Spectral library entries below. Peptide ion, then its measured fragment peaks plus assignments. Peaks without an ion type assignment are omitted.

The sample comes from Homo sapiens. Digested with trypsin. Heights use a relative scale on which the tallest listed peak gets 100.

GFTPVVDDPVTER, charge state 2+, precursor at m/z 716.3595
169.1333 <36%> internal PV-CO
175.1188 <23%> y1
177.1021 <22%> a2
197.1283 <30%> internal PV
201.1227 <5%> internal VT
205.0973 <19%> b2
306.1447 <9%> b3
526.2469 <9%> internal PVVDD
601.3293 <87%> b6
699.3268 <6%> y6-NH3
831.3830 <54%> b8
930.4510 <87%> y8
1029.5182 <30%> y9
1126.5721 <100%> y10
Confidence: confident

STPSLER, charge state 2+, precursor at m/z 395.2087
158.0919 <20%> y1-NH3
161.0920 <13%> a2
175.1192 <100%> y1
304.1615 <11%> y2
417.2467 <9%> y3
504.2785 <31%> y4
601.3311 <81%> y5
Confidence: confident

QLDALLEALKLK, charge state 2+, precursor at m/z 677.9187
147.1130 <27%> y1
214.1548 <62%> a2
224.1390 <13%> b2-H2O
225.1233 <15%> b2-NH3
242.1505 <17%> b2
260.1972 <23%> y2
300.1545 <13%> internal LDA
314.1713 <13%> internal LEA
339.1660 <14%> b3-H2O
340.1499 <47%> b3-NH3
388.2926 <26%> y3
411.1873 <62%> b4-NH3
501.3764 <13%> y4
524.2766 <19%> b5-NH3
572.4131 <34%> y5
701.4579 <52%> y6
814.5408 <100%> y7
836.4481 <30%> b8-H2O
927.6203 <43%> y8
949.5331 <27%> b9-H2O
998.6620 <31%> y9
1113.6881 <99%> y10
Confidence: confident